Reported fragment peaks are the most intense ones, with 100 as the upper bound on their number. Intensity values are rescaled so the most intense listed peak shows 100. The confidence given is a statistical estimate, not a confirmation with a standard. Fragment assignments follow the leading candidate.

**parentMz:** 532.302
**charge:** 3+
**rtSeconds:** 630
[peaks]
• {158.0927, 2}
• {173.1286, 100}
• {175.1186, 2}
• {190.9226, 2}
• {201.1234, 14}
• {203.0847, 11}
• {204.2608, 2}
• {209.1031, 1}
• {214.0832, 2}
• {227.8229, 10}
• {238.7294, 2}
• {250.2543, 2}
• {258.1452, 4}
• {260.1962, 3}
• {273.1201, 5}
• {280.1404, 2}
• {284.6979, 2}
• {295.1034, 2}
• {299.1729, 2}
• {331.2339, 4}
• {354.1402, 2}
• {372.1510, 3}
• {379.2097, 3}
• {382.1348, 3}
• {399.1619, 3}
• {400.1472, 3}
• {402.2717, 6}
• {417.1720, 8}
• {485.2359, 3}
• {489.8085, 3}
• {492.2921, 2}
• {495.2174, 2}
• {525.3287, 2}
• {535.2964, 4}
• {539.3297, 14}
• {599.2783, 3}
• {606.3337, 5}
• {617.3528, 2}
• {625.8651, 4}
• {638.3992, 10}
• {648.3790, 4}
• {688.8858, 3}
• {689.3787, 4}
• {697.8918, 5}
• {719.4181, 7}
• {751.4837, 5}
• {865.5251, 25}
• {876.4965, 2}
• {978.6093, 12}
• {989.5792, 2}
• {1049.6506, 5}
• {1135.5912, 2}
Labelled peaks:
y2 260.1962
y3 331.2339
y4 402.2717
y5 539.3297
y6 638.3992
y7 751.4837
y8 865.5251
y9 978.6093
y9++ 489.8085
y10 1049.6506
y10++ 525.3287
y12++ 625.8651
y14++ 697.8918
b2 201.1234
b3 258.1452
y12-NH3++ 617.3528
y14-H2O++ 688.8858
y14-NH3++ 689.3787
b7-H2O 599.2783
a2 173.1286
internal HA 209.1031
internal SNA 273.1201
internal HAA 280.1404
internal NAI 299.1729
internal VHAA 379.2097
Peptide call: SLGSSNAINIVHAAIK
P(correct): 0.99
Elemental formula: C69H119N21O22
Calculated mass: 1593.8839 Da
Matched intensity: 73%
Backbone bonds with an ion: 12 of 15
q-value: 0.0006
Order taken from the database: S1-L2, S5-N6, I15-K16

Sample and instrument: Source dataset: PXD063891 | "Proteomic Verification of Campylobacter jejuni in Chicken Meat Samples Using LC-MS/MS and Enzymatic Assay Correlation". Sample details: material: bacterial colonies isolated from retail chicken meat; medium: selective agar, microaerobic, 37 °C; extract: whole-cell lysate, in-gel trypsin digest. enzyme=trypsin. Measurements were performed with Orbitrap Exploris 240 as the instrument.